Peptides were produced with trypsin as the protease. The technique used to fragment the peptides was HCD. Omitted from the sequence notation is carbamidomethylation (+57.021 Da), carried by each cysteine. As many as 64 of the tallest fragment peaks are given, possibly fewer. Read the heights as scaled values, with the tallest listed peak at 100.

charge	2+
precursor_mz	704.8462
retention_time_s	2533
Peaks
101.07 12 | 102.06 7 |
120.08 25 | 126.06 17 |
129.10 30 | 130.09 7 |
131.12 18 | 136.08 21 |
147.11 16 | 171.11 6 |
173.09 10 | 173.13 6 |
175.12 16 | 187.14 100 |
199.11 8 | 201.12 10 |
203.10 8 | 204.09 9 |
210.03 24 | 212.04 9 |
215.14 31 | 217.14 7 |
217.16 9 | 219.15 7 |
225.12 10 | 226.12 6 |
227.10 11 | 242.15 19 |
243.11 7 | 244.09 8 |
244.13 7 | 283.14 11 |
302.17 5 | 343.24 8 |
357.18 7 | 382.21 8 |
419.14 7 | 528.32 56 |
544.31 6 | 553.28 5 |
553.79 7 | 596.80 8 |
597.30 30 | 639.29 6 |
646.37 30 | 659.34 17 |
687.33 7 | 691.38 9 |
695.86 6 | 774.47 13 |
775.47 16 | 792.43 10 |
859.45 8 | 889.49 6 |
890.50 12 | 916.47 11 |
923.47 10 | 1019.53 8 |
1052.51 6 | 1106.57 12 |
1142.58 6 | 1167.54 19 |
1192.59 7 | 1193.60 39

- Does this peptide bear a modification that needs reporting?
  No reportable modification.

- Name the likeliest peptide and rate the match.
  IQDEMTYPGQVK (confident, 99%)

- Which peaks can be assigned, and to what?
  {"y_1": 147.11, "y_5": 528.32, "y_6": 691.38, "y_7": 792.43, "y_8": 923.47, "y_9": 1052.51, "y_10": 1167.54, "b_2": 242.15, "b_3": 357.18, "y_1-H2O": 129.10, "y_1-NH3": 130.09, "y_11-H2O^2+": 639.29, "b_2-NH3": 225.12, "internal PGQ": 283.14, "internal PGQV": 382.21, "imm(Q)": 101.07, "imm(E)": 102.06, "imm(Y)": 136.08}
Probably mixed in: TISSEDKPFNLR [z=2] - y_1 175.12, b_2 215.14, b_3 302.17, y_5 646.37, y_7 889.49, y_10 1192.59